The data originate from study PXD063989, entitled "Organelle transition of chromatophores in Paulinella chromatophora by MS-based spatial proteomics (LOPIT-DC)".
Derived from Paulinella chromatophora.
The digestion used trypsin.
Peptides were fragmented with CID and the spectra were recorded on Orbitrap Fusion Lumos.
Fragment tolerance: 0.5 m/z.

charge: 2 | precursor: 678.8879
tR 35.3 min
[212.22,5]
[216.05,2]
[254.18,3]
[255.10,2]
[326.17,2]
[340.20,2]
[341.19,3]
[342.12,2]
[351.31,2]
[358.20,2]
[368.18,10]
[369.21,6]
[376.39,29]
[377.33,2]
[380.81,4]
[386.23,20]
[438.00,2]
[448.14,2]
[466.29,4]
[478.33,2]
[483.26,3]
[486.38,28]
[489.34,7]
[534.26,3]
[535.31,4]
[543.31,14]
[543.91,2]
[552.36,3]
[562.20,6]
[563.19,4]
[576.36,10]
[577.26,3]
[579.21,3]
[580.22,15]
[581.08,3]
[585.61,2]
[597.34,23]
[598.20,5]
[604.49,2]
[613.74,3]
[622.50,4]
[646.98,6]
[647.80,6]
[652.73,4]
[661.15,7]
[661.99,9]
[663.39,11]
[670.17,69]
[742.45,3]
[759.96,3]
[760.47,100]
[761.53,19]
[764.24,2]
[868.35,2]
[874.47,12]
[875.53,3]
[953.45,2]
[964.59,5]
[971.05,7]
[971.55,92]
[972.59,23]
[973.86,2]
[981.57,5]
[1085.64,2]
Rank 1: IGTNPNPSSLK(tmt) (0.99)
Modified residues: a TMT 6/10/11-plex tag on K11; Molecular formula: C56[13C]4H102N15[15N]O19; Calculated monoisotopic mass: 1355.7612 Da; Precursor mass error: +0.1 ppm; Bond coverage: 9 of 10; From protein: Photosystem I reaction center subunit II (psaD, B1X522); Residues: 122-132; Precursor neutral mass: 1355.761 Da; Residues the ladder does not order: G2-T3
Fragment ions: y1 376.39, y2 489.34, y3 576.36, y4 663.39, y5 760.47, y5^2+ 380.81, y6 874.47, y7 971.55, y7^2+ 486.38, y8^2+ 543.31, y10^2+ 622.50, b4 386.23, b5 483.26, b6 597.34, b10 981.57, y5-H2O 742.45, b3-H2O 254.18, b4-H2O 368.18, b5-NH3 466.29, b6-H2O 579.21, b6-NH3 580.22, b10-NH3 964.59, prec-H2O^2+ 670.17, y1 13C 377.33, y3 13C 577.26, b6-NH3 13C 581.08, b6 13C 598.20, y5 13C 761.53, y6 13C 875.53, y7 13C 972.59